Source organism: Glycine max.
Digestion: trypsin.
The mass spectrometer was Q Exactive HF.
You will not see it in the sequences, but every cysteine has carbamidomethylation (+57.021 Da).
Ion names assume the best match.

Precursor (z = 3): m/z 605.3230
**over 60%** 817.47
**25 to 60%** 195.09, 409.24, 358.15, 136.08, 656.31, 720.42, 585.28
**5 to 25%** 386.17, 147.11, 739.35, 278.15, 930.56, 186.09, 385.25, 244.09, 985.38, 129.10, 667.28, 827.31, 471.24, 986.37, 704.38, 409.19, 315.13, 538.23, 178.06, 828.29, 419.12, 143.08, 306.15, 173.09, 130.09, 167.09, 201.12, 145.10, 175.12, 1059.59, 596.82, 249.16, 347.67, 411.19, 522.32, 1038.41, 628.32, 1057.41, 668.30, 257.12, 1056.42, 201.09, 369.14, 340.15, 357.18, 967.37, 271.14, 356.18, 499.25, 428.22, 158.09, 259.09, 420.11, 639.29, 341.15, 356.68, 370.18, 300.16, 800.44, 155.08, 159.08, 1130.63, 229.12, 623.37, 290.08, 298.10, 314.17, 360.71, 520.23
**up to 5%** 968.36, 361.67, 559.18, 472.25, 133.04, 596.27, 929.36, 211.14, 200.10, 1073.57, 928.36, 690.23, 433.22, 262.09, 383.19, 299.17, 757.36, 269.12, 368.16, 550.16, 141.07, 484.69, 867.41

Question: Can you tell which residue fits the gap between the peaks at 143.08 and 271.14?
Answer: The gap comes to 128.06. The residue that fits is glutamine (Q), residue mass 128.06.

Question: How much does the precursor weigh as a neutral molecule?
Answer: Neutral mass: 1812.947 Da; formula: (m/z − 1.00728) × 3.

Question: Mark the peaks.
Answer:
175.12 y1 +R
385.25 y3 +PI
522.32 y4 +H
623.37 y5 +T
720.42 y6 +P
360.71 y6++
817.47 y7 +P
409.24 y7++
930.56 y8 +L
1059.59 y9 +E
1130.63 y10 +A
143.08 b2 +AA
271.14 b3 +Q
386.17 b4 +D
499.25 b5 +I
158.09 y1-NH3
800.44 y7-NH3
368.16 b4-H2O
369.14 b4-NH3
257.12 ANA internal
299.17 IAN internal
300.16 DIA internal
314.17 AEL internal
315.13 AQD internal
357.18 QDI internal
428.22 AQDI internal
433.22 PPTH internal

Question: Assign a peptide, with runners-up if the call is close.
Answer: AAQDIANAELPPTHPIR (99%)
Apparently also in the isolation window: GHYLNATAGTCEEMMK, 3+, precursor 604.93. Ions: y1 147.11, b2 195.09, y2 278.15, b3 358.15, y3 409.19, b4 471.24, y4 538.23, b5 585.28, b6 656.31, y5 667.28, b7 757.36, y6 827.31, y7 928.36, y8 985.38